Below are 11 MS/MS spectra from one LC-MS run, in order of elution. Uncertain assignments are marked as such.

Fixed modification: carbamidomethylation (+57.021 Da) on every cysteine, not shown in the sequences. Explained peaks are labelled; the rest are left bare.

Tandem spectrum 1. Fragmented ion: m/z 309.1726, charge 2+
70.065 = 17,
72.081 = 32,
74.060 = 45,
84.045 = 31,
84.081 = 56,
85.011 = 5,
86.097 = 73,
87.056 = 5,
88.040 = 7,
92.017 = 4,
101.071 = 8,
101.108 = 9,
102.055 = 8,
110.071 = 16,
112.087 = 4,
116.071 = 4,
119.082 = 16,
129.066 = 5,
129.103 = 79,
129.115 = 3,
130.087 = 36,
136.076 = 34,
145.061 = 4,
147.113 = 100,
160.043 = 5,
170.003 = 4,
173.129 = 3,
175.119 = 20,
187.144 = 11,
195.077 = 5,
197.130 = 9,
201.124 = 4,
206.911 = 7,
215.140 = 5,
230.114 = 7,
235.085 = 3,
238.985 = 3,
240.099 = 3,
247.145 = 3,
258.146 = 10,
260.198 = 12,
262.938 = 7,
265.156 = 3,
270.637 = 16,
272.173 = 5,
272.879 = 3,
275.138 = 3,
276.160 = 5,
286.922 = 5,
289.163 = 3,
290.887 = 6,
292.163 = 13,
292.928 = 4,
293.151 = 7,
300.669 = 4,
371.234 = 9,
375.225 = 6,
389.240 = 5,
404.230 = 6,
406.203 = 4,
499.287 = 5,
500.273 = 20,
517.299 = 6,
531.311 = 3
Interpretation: none found
Measured neutral mass: 616.331 Da

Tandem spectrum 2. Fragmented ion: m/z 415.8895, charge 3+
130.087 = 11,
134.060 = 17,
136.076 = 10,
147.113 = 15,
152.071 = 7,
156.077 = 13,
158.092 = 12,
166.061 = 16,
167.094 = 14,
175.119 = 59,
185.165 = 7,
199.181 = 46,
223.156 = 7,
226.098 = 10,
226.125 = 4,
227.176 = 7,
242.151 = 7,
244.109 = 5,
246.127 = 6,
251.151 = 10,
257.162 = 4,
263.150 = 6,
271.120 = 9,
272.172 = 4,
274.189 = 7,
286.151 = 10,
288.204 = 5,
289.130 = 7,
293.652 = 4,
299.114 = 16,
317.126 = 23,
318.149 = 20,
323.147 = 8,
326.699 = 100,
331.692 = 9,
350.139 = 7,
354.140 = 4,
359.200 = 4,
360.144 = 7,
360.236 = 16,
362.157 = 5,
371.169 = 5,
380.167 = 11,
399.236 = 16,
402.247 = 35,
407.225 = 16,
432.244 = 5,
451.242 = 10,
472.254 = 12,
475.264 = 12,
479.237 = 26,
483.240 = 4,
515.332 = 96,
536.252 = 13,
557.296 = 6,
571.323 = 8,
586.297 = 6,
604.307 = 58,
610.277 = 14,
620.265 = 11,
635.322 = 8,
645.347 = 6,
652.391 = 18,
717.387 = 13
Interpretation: not identified
Measured neutral mass: 1244.647 Da

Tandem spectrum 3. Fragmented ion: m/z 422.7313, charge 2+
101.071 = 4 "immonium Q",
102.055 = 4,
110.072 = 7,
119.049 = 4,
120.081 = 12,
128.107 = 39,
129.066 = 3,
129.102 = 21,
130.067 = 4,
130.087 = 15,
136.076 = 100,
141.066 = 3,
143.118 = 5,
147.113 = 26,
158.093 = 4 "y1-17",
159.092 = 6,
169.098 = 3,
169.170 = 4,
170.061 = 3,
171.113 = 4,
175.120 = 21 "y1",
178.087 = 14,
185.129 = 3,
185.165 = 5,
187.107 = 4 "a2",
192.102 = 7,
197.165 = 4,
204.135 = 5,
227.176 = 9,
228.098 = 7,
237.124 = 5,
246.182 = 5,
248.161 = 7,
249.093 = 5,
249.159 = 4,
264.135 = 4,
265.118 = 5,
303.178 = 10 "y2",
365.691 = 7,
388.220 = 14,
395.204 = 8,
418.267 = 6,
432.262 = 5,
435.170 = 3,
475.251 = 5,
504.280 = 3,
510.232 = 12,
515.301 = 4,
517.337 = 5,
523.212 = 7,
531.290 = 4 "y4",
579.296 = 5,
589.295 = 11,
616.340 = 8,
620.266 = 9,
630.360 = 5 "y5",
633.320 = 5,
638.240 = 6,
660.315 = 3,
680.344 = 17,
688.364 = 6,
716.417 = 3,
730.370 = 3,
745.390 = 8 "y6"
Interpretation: VDVLDQR
Estimated probability: 85%
Precursor mass error: +3.6 ppm; Measured neutral mass: 843.448 Da

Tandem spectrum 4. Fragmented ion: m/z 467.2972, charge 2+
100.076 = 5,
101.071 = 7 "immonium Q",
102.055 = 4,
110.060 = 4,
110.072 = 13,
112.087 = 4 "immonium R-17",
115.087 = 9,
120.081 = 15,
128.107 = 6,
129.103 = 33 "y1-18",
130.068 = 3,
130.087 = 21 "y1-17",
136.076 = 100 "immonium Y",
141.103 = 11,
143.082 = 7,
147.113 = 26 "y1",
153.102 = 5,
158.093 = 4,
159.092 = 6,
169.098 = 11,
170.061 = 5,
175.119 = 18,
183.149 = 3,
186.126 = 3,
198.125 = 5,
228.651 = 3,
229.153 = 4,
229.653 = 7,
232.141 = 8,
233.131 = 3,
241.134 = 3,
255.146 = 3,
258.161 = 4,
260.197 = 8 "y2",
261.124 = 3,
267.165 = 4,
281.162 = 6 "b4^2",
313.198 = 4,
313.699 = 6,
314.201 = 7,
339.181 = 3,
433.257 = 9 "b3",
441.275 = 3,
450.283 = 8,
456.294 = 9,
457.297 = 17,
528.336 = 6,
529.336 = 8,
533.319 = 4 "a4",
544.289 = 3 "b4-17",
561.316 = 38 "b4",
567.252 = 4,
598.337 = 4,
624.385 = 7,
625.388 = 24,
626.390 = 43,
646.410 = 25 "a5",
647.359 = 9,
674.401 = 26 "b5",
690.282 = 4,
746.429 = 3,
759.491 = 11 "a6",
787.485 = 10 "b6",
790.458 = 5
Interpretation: RLYQILK
Estimated probability: 50%
Measured neutral mass: 932.580 Da

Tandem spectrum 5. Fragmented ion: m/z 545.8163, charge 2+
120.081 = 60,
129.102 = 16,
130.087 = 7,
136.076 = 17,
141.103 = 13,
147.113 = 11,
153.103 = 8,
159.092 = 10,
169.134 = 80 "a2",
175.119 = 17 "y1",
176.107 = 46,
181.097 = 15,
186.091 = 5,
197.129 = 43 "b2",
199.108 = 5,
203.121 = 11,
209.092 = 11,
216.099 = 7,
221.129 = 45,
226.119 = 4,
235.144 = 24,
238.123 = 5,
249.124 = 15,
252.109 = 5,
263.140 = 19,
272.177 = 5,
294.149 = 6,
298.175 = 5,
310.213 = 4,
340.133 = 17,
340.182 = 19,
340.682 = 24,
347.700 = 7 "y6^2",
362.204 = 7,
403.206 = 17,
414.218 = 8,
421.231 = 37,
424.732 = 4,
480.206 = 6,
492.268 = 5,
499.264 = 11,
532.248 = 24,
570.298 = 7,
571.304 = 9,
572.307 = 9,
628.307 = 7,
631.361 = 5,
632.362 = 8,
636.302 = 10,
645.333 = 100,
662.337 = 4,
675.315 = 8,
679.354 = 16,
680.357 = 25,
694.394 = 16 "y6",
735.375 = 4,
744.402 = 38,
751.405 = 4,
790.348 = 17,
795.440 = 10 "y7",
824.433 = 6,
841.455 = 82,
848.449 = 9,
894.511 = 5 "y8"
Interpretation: VPVTPPPVER
Estimated probability: 55%
Measured neutral mass: 1089.618 Da
Probable second peptide in the scan: FTPVLENNR [z=2] - b2 249.124, y3 403.206, y4 532.248, y5 645.333, y6 744.402, y7 841.455

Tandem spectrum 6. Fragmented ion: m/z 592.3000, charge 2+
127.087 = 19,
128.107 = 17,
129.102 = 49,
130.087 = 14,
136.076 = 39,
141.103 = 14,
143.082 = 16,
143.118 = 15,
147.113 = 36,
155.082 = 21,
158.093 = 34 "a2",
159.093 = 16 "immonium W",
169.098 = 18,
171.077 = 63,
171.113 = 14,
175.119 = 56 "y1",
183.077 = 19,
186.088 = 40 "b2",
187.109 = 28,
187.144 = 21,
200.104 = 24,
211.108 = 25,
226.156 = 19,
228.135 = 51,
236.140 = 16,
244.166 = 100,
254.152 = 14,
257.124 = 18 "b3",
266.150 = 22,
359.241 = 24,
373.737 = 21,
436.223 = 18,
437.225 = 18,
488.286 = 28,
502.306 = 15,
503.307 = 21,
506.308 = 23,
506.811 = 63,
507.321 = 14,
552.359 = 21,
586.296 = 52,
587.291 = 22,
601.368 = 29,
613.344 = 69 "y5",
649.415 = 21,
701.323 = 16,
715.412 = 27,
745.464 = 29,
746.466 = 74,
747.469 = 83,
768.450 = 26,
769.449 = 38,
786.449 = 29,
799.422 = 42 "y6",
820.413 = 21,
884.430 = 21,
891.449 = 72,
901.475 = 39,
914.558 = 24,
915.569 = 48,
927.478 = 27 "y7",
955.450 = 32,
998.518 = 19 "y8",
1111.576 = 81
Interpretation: NAAQWPNLNR
Estimated probability: 80%
Measured neutral mass: 1182.585 Da

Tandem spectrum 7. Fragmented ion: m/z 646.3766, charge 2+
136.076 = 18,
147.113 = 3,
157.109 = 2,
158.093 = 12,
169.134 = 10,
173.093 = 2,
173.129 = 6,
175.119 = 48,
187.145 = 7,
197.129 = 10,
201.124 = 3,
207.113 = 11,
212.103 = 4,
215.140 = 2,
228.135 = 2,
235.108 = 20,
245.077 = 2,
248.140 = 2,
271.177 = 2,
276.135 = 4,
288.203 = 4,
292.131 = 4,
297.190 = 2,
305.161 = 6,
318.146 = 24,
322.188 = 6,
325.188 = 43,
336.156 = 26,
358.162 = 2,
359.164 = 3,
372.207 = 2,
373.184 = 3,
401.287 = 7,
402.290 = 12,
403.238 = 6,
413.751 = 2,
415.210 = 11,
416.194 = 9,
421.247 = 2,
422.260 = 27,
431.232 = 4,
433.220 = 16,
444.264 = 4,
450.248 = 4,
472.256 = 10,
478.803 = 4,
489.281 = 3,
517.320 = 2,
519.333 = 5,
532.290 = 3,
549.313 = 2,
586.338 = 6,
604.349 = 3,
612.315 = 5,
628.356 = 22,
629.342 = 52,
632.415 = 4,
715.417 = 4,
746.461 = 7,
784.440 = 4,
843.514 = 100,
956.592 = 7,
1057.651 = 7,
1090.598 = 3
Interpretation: no peptide assigned
Measured neutral mass: 1290.739 Da

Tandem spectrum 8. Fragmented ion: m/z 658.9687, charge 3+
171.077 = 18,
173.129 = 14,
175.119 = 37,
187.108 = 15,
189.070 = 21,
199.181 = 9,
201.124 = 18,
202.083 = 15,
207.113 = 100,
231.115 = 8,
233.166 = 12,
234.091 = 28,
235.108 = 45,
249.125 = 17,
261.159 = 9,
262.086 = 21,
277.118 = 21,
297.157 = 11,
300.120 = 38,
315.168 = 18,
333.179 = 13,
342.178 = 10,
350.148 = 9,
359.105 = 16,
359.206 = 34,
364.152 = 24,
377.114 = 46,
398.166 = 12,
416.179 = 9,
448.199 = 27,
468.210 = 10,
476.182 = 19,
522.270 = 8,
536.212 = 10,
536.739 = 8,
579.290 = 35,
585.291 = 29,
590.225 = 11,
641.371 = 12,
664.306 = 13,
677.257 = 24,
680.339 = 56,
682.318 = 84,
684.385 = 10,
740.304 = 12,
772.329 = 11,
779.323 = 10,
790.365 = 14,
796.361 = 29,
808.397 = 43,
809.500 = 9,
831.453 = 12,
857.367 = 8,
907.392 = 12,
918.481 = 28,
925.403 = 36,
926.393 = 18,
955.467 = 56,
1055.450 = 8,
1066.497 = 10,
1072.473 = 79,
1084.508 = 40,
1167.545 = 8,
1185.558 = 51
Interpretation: none found
Measured neutral mass: 1973.884 Da

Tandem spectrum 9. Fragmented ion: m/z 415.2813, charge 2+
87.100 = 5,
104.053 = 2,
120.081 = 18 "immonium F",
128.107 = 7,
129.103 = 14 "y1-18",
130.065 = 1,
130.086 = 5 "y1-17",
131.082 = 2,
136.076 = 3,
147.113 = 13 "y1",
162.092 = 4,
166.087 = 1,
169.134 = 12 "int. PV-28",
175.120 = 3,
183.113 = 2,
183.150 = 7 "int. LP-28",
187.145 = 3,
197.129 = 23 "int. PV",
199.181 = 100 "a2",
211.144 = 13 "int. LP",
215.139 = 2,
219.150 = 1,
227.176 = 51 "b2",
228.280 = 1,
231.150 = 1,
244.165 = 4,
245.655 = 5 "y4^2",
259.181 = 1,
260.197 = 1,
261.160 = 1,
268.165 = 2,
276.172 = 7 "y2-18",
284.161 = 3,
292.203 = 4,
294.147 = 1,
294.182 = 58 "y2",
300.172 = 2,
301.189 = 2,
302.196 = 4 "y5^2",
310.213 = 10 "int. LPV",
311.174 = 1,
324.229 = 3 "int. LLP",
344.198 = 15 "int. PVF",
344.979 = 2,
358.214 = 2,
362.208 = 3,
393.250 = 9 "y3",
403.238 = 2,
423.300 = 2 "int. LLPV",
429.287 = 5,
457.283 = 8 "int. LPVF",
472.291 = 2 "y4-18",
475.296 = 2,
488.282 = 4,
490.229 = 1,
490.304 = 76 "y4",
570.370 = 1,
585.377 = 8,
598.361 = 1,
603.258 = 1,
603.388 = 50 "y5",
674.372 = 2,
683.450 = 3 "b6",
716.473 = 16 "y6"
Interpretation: LLLPVFK
Estimated probability: 95%
Precursor mass error: +0.9 ppm; Measured neutral mass: 828.548 Da

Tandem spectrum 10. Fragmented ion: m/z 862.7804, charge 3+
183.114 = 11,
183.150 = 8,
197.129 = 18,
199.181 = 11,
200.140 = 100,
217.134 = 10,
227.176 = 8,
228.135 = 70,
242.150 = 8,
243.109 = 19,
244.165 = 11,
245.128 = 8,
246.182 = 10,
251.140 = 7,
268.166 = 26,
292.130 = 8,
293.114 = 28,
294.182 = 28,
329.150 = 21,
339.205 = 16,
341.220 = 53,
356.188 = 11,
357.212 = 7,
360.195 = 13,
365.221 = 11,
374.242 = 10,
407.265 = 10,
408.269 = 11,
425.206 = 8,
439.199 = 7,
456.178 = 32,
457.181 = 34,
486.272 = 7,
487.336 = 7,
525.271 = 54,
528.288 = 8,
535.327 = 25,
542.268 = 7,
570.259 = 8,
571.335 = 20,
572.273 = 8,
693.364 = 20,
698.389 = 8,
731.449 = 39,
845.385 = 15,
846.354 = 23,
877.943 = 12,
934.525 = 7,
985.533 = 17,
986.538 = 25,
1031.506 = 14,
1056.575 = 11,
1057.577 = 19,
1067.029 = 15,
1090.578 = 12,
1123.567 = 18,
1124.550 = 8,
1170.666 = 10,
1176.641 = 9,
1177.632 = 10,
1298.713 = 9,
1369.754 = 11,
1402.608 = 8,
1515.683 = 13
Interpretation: no reliable match
Measured neutral mass: 2585.319 Da

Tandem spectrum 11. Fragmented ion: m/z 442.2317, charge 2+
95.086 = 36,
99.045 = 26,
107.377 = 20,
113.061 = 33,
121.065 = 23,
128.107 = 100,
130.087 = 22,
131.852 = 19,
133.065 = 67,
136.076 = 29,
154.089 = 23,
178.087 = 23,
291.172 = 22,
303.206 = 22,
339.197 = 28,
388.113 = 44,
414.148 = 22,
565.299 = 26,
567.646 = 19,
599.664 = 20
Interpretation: none found
Measured neutral mass: 882.449 Da

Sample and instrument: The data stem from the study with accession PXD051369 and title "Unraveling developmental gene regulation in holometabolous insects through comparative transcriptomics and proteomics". In terms of species, the sample is from Bombyx mori. The sample: material: whole animal; time: pupa, day 3 post-pupation; stage: pupa. Enzymatic digestion was performed using trypsin. The instrument in this experiment was Orbitrap Exploris 480; ions were fragmented by HCD.